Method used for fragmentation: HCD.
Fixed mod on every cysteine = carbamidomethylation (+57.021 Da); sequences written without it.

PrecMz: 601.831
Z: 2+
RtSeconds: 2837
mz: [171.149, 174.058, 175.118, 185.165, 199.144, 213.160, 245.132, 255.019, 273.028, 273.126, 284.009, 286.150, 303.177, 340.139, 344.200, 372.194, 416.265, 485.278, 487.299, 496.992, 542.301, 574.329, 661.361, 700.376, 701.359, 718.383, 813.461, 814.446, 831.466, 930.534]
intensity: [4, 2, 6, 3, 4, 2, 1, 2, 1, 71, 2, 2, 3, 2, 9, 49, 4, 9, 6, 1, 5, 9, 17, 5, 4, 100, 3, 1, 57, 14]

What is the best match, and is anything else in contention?
(ac)-MVVLGSSALQR (very strong, 99%)

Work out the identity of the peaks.
171.149 [VV-CO internal], 174.058 [b1], 175.118 [y1], 185.165 [VL-CO internal], 199.144 [VV internal], 213.160 [VL internal], 245.132 [a2], 273.126 [b2], 286.150 [y2-NH3], 303.177 [y2], 344.200 [a3], 372.194 [b3], 416.265 [y3], 485.278 [b4], 487.299 [y4], 542.301 [b5], 574.329 [y5], 661.361 [y6], 700.376 [y7-H2O], 701.359 [y7-NH3], 718.383 [y7], 813.461 [y8-H2O], 814.446 [y8-NH3], 831.466 [y8], 930.534 [y9]

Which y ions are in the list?
y1, y2, y3, y4, y5, y6, y7, y8 and y9.

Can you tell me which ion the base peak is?
The peak at m/z 718.383 comes from y7, that is, the last 7 residues (GSSALQR), charge 1+.

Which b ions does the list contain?
b1, b2, b3, b4 and b5.

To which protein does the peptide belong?
NADH-ubiquinone oxidoreductase 75 kDa subunit, mitochondrial (NDUFS1, P28331), residues 473 to 483.